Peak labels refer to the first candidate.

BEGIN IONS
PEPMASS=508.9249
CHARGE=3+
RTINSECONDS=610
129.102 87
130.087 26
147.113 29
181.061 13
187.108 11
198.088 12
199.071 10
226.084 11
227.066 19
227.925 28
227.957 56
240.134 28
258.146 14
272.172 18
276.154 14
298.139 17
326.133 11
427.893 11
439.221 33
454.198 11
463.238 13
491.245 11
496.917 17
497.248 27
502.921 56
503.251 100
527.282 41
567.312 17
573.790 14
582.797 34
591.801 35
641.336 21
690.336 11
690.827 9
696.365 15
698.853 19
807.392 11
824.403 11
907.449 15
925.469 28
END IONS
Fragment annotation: y1 +K 147.11 | y2 +E 276.15 | y3 +Y 439.22 | y4 +K 567.31 | y5 +E 696.37 | y6 +Q 824.40 | y7 +T 925.47 | y7(2+) 463.24 | y8(2+) +K 527.28 | y9(2+) +Q[Deamidated] 591.80 | y10(2+) +V 641.34 | y10(3+) 427.89 | y11(2+) +D 698.85 | y1-18 129.10 | y1-17 130.09 | y2-18 258.15 | y6-17 807.39 | y7-18 907.45 | y9-18(2+) 582.80 | y11-17(2+) 690.34 | b2-18 226.08 | b2-17 227.07 | b3-17 326.13 | b4-18 454.20 | precursor-18(3+) 502.92 | precursor-17(3+) 503.25
Candidate: QDVQ[Deamidated]KTQEKYEK 98%
PTMs: deamidation on Q4; Chemical formula: C65H105N17O25; Calculated mass: 1523.7468 Da; Error: +4.0 ppm; Backbone bonds with an ion: 11 of 11; Precursor neutral mass: 1523.753 Da; Order taken from the database: none

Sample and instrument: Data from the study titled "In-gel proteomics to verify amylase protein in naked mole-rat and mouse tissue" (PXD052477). Species in the dataset: Mus musculus and Heterocephalus glaber. Proteins were proteolysed with trypsin. The instrument in this experiment was Orbitrap Exploris 480; ions were fragmented by HCD.